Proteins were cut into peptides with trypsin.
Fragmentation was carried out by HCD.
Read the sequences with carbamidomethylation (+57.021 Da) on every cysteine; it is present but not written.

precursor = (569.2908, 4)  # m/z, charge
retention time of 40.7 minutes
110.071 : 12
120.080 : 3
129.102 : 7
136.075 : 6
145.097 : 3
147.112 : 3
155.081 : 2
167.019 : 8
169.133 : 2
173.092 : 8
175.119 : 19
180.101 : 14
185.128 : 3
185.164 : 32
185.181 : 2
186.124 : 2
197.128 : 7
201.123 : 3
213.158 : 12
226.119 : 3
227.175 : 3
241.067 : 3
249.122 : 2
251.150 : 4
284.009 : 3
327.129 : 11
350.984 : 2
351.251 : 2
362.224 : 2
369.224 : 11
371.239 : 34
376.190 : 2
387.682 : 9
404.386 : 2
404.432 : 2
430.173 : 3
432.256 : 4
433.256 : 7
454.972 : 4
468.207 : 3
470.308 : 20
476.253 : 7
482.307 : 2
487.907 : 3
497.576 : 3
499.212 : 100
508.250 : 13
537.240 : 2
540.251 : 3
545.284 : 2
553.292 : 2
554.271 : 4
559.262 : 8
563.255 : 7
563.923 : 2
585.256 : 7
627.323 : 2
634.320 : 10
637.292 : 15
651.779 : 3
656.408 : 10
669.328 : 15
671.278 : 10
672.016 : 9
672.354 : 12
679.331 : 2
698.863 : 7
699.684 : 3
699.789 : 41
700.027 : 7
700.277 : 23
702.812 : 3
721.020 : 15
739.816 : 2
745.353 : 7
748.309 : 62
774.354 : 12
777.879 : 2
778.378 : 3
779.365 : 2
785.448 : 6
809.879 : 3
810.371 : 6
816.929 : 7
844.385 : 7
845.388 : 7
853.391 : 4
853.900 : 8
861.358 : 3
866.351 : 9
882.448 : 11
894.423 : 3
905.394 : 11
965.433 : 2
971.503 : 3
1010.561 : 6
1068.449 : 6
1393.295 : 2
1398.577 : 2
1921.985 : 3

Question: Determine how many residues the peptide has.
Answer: Peptide length = 19 residues.

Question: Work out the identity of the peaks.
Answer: {"175.119": "y1", "371.239": "y3", "186.124": "y3++", "470.308": "y4", "656.408": "y6", "785.448": "y7", "1010.561": "y9", "698.863": "y12++", "816.929": "y14++", "882.448": "y15++", "634.320": "y16+++", "672.016": "y17+++", "721.020": "y18+++", "779.365": "b6", "745.353": "b12++", "809.879": "b13++", "540.251": "b13+++", "853.391": "b14++", "197.128": "b2-CH4SO", "844.385": "b14-H2O++", "894.423": "b15-NH3++", "553.292": "p-CH4SO++++", "110.071": "H immonium", "672.354": "y17+++ isotope"}

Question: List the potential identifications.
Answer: LM(+15.99)LHMHVDRDPQESVVPVR (prob. 85%); alternatively LMLHM(+15.99)HVDRDPQESVVPVR (prob. 15%)
The site of the modification is ambiguous.

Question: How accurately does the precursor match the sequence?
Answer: The computed m/z is 569.2925; the error is therefore -3.0 ppm.

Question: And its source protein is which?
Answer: Inositol 1,4,5-trisphosphate-gated calcium channel ITPR2 (ITPR2, Q14571), residues 781 to 799.